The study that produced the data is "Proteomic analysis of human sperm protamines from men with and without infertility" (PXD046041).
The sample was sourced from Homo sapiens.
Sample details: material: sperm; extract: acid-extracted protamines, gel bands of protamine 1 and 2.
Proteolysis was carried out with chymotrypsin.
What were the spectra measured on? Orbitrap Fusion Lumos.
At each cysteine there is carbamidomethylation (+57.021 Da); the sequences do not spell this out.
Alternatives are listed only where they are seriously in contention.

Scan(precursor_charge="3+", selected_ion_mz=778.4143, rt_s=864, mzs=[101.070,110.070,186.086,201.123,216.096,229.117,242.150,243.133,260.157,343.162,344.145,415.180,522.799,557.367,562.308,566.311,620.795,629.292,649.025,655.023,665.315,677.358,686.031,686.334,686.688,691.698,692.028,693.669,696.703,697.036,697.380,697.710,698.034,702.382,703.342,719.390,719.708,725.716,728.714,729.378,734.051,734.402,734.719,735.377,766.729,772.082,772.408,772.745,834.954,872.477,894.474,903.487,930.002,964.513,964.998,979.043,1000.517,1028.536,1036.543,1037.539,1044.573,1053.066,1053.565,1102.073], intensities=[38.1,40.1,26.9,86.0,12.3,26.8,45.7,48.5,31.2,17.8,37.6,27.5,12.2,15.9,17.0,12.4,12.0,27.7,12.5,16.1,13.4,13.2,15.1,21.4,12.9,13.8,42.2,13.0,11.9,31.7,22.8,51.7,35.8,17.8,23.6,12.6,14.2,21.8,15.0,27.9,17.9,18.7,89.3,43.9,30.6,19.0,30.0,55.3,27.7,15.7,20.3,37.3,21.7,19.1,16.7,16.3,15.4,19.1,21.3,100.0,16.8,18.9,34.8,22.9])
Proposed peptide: DLN[Deamidated]ALHKTTKSQRHLGGSQQL
How sure: 0.98
Chemical formula: C98H165N33O33
Monoisotopic mass: 2332.2248 Da
Precursor mass error: -1.6 ppm
Matched intensity: 49%
Bonds covered: 10 of 20
Protein match: Semenogelin-1 (SEMG1, P04279)
Taxon: Homo sapiens
Annotation: 101.07 -> immonium Q; 110.07 -> immonium H; 201.12 -> a2; 216.10 -> internal SQ; 229.12 -> b2; 242.15 -> y2-H2O; 243.13 -> y2-NH3; 260.16 -> y2; 344.15 -> b3; 415.18 -> b4; 562.31 -> b10^2+; 665.32 -> b6; 702.38 -> y7; 772.41 -> precursor-H2O^3+; 772.75 -> precursor-NH3^3+; 834.95 -> y15^2+; 894.47 -> b8; 903.49 -> y16^2+; 930.00 -> b17^2+; 964.51 -> b18-H2O^2+; 965.00 -> b18-NH3^2+; 1028.54 -> b19-H2O^2+; 1037.54 -> b19^2+; 1053.07 -> y19^2+; 1053.57 -> y19^2+ isotope